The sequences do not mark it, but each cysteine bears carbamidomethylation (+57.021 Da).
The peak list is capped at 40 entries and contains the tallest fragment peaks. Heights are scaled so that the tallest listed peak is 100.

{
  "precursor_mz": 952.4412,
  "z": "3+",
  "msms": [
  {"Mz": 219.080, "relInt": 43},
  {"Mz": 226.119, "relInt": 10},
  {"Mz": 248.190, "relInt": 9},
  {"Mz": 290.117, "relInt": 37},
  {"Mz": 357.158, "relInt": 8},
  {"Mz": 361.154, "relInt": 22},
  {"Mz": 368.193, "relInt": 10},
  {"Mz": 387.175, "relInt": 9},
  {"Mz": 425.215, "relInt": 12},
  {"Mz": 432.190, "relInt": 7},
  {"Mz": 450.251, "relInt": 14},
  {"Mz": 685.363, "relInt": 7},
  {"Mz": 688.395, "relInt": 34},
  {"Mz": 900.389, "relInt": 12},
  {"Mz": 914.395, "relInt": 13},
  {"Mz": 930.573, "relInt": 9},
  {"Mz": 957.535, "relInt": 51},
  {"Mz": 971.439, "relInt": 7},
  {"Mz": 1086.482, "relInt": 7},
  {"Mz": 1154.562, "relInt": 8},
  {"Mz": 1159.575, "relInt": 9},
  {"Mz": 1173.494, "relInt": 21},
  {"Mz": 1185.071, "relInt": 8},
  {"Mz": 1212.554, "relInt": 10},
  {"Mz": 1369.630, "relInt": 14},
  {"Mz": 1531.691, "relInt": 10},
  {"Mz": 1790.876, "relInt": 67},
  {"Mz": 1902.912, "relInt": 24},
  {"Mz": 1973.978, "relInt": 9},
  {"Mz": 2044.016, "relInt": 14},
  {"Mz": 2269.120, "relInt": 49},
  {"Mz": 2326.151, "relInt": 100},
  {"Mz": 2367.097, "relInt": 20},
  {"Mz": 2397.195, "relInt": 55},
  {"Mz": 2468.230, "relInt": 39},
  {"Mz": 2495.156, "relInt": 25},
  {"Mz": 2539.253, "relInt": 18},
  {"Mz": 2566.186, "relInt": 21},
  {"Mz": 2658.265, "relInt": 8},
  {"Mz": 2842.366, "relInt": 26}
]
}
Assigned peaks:
248.190  y2
688.395  y7
957.535  y10
1159.575  y12
1531.691  y15
1790.876  y17
2367.097  y23
1212.554  y24^2
2495.156  y25
2566.186  y26
219.080  b2
290.117  b3
361.154  b4
432.190  b5
2044.016  y20-98
2269.120  y23-98
2326.151  y24-98
2397.195  y25-98
2468.230  y26-98
2539.253  y27-98
226.119  b3-64
368.193  b5-64
425.215  b6-64
Call: M[Oxidation]AAAAGPGAALS[Phospho]PR[Label:13C(6)]PCDSDPATPGAQSPK[Label:2H(4)]
P(correct): 90%
Modified residues: oxidation on M1, phosphorylation on S12, a heavy SILAC label on R14 and a SILAC label on K29 | Elemental formula: C108[13C]6H182[2H]4N35O44PS2 | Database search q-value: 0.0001 | Protein: PHD finger protein 10 (PHF10, Q8WUB8) | Residues: 1-29 | Species: Homo sapiens | Measured neutral mass: 2854.302 Da

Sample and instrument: In terms of species, the sample is from Homo sapiens. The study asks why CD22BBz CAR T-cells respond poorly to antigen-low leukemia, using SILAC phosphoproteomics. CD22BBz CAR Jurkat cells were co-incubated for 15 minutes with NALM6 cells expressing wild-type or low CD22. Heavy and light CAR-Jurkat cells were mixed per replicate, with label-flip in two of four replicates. The digesting enzyme was trypsin. Analysis was carried out on Q Exactive HF-X. Peaks come from MaxQuant's processed lists, in which most multiply charged fragments are given as 1+.